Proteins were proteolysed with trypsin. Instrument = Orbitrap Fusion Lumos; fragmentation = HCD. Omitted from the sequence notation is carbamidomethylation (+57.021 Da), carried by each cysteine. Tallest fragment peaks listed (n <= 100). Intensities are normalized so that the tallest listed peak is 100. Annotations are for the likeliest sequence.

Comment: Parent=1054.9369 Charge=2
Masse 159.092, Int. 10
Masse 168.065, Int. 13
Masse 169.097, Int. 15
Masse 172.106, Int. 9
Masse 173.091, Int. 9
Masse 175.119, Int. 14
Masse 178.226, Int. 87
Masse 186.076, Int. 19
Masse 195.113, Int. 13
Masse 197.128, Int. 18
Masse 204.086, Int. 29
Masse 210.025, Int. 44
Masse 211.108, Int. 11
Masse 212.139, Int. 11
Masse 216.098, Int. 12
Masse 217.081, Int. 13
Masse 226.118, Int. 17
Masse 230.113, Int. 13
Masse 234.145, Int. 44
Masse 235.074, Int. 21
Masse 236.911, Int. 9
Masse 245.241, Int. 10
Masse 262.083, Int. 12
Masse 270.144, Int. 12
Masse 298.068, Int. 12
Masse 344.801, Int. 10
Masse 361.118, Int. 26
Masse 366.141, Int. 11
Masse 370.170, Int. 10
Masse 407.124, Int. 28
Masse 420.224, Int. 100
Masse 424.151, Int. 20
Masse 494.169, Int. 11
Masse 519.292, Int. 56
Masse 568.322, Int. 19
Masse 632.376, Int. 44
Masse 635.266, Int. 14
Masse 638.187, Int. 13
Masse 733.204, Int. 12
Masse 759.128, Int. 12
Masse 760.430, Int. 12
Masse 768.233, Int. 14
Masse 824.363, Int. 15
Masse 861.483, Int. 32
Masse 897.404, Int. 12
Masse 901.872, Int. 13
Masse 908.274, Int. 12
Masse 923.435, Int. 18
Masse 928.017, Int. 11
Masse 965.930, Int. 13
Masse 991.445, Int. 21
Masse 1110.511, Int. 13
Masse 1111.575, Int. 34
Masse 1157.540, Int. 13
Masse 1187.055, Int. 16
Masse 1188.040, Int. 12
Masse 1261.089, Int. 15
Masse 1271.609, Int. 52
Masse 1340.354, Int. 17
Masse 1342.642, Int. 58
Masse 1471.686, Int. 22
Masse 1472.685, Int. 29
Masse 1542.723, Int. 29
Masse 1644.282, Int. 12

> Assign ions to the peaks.
159.092 W immonium; 230.113 TQ internal; 234.145 y2; 235.074 b2; 361.118 CAE internal; 407.124 b4; 420.224 y3; 519.292 y4; 632.376 y5; 638.187 b6; 760.430 y6; 861.483 y7; 1111.575 y9; 1271.609 y10; 1342.642 y11; 1471.686 y12; 1472.685 y12 13C; 1542.723 y13

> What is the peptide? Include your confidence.
1. M(ox)SGDCAEACSYTQLVWSK, confident, 99%

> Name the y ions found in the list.
y2, y3, y4, y5, y6, y7, y9, y10, y11, y12 and y13.

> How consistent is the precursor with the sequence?
Computed m/z 1054.9397, giving -2.7 ppm error.

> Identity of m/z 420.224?
Ion: y3. m/z: 420.224. Corresponds to the last 3 residues (WSK), charge 1+.